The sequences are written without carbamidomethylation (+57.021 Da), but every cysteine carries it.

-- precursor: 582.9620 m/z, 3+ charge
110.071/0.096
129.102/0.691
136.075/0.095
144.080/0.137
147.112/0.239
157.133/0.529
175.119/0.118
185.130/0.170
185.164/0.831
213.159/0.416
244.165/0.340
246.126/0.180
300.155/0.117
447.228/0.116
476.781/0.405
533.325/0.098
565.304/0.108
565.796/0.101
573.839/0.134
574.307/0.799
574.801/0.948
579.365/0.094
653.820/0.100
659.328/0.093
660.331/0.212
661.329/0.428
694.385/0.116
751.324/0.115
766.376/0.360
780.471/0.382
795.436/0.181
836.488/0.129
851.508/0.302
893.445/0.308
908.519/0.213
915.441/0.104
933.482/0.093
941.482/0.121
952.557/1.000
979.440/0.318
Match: SKPGAPMHGFTANYIR
Confidence: 0.90
Other contenders: -
PTMs: none | Molecular formula: C78H119N23O21S | Bonds covered: 5 of 15 | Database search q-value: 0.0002 | Neutral mass: 1745.864 Da
Annotation:
175.119,y1+ +R
565.304,y4+ +NYI
941.482,y8+
653.820,y11++ +PMH
766.376,y14++ +PGA
110.071,immonium H
136.075,immonium Y

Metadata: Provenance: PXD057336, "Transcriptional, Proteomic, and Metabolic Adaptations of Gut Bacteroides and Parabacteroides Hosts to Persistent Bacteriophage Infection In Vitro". Protease for the digest: trypsin. Acquisition: HCD on Orbitrap Exploris 480.